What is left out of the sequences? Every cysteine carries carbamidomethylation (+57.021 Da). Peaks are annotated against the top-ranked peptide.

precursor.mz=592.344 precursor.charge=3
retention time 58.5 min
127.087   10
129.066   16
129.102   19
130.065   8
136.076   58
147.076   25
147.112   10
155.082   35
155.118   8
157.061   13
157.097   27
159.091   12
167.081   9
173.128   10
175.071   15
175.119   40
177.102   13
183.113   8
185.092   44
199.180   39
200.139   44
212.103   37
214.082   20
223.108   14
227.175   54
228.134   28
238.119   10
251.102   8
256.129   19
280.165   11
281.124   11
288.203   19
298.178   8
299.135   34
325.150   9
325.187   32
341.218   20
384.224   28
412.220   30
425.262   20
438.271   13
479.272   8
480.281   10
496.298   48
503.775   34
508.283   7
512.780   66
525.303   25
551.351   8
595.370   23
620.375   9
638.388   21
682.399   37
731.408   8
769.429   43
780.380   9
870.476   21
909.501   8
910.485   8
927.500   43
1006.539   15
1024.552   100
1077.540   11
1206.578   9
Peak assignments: 175.119 y1; 288.203 y2; 425.262 y3; 496.298 y4; 595.370 y5; 682.399 y6; 769.429 y7; 870.476 y8; 927.500 y9; 1024.552 y10; 512.780 y10^2; 185.092 b2; 299.135 b3; 412.220 b4; 525.303 b5; 638.388 b6; 479.272 y4-NH3; 1006.539 y10-H2O; 503.775 y10-H2O^2; 167.081 b2-H2O; 281.124 b3-H2O; 620.375 b6-H2O; 157.097 a2; 384.224 a4; 127.087 PG-CO internal; 147.076 SS-CO internal; 155.082 PG internal; 157.061 SS-H2O internal; 175.071 SS internal; 199.180 IL-CO internal; 200.139 NI-CO internal; 212.103 PN internal; 227.175 IL internal; 228.134 NI internal; 238.119 PGT-H2O internal; 256.129 PGT internal; 325.187 PNI internal; 341.218 NIL internal; 438.271 PNIL internal; 551.351 PNILL internal
Putative peptide: SPNILLIPGTSSVAHLR (0.99)
Modifications: none; Calculated monoisotopic mass: 1774.0101 Da; Bond coverage: 15 of 16; Protein: Pyridoxine 4-dehydrogenase (pdxI, P25906); Organism: Escherichia coli; Neutral mass: 1774.010 Da; Order taken from the database: S1-P2

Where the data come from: organism=Escherichia coli. Proteolysis was carried out with trypsin. Spectra from Q Exactive, fragmentation method HCD.